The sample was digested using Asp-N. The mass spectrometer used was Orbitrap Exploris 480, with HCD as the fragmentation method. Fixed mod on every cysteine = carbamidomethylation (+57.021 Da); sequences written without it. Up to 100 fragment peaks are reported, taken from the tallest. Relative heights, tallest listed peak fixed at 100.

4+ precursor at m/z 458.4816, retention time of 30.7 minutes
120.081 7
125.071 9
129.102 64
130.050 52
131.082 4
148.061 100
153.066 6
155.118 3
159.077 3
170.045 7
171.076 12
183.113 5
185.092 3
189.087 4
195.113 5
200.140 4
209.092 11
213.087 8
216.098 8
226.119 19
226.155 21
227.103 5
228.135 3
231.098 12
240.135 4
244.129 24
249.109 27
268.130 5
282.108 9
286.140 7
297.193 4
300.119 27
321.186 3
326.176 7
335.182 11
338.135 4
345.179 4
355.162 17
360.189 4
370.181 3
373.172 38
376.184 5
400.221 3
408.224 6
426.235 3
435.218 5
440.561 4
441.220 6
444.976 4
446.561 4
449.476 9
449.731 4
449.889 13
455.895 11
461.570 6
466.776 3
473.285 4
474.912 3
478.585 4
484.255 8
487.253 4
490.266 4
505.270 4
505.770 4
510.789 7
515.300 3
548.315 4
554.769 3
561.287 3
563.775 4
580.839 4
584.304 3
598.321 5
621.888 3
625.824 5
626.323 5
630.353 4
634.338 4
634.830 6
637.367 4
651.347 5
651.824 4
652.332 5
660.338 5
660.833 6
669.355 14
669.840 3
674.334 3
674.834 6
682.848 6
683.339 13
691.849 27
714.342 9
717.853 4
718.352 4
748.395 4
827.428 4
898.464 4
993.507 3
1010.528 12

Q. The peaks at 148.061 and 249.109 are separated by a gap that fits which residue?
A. Peak-to-peak difference 101.048; matches threonine (T), residue mass 101.048.

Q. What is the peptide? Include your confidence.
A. DKEPKAPDKSATNISTE (98%)

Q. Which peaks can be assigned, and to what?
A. 130.050 -> y1-18 | 131.082 -> SA-28 internal | 148.061 -> y1 | 159.077 -> SA internal | 171.076 -> ST-18 internal | 185.092 -> PD-28 internal | 189.087 -> ST internal | 200.140 -> KA internal | 213.087 -> PD internal | 216.098 -> TN internal | 226.119 -> b2-18 | 226.155 -> PK internal | 227.103 -> b2-17 | 228.135 -> NI internal | 231.098 -> y2-18 | 244.129 -> b2 | 249.109 -> y2 | 297.193 -> PKA internal | 326.176 -> b6-18^2 | 335.182 -> b6^2 | 345.179 -> a3 | 355.162 -> b3-18 | 373.172 -> b3 | 400.221 -> ATNI internal | 426.235 -> EPKA internal | 441.220 -> b8^2 | 461.570 -> b13^3 | 505.270 -> b9^2 | 505.770 -> b9^2 M+1 | 584.304 -> b11^2 | 598.321 -> b5 | 625.824 -> b12-18^2 | 626.323 -> b12-17^2 | 634.830 -> b12^2 | 637.367 -> PKAPDK internal | 651.347 -> b6-18 | 652.332 -> b6-17 | 669.355 -> b6 | 682.848 -> b13-18^2 | 683.339 -> b13-17^2 | 691.849 -> b13^2 | 748.395 -> b14^2